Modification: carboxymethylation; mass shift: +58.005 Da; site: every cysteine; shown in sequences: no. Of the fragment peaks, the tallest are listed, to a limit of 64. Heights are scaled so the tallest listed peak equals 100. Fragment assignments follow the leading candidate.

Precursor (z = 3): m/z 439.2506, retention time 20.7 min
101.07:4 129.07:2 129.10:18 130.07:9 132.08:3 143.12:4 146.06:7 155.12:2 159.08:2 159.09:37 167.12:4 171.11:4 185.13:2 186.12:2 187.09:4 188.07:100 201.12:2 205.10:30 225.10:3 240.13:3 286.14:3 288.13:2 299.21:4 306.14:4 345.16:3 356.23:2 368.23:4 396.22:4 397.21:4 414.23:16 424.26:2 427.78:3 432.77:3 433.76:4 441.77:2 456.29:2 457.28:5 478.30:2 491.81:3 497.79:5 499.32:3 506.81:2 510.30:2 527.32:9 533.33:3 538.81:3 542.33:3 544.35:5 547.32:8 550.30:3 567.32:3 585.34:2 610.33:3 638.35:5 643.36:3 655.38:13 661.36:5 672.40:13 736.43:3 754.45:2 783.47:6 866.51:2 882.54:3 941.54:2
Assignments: y1 +W at 205.10, y2 +T at 306.14, y6 at 661.36, b2 +KG at 186.12, b3 +L at 299.21, b4 +D at 414.23, b5 +I at 527.32, b6 +Q at 655.38, b7 +K at 783.47, b8 +V at 882.54, b8 2+ at 441.77, y1-H2O at 187.09, y2-H2O at 288.13, y3-H2O at 345.16, y6-H2O at 643.36, b4-H2O at 396.22, b4-NH3 at 397.21, b5-NH3 at 510.30, b6-NH3 at 638.35, b8-H2O 2+ at 432.77, b11-H2O 2+ at 547.32, a5 at 499.32, GLD internal at 286.14, QKV internal at 356.23, Q immonium at 101.07, W immonium at 159.09
Putative peptide: KGLDIQKVAGTW [99%]
Mods: none; Chemical formula: C60H98N16O17; Calculated monoisotopic mass: 1314.7296 Da; Precursor error: +0.3 ppm; Backbone bonds with an ion: 9 of 11; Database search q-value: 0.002; From protein: Beta-lactoglobulin (LGB, P02754); Location: 24-35; Peptide ends: one end was not made by the enzyme; Order taken from the database: K1-G2, A9-G10

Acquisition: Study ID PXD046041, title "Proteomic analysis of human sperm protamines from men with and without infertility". The sample originates from Homo sapiens. Sample conditions: material: sperm; extract: acid-extracted protamines, gel bands of protamine 1 and 2. The protein sample was treated with chymotrypsin for digestion. The measurements were made on Orbitrap Fusion Lumos.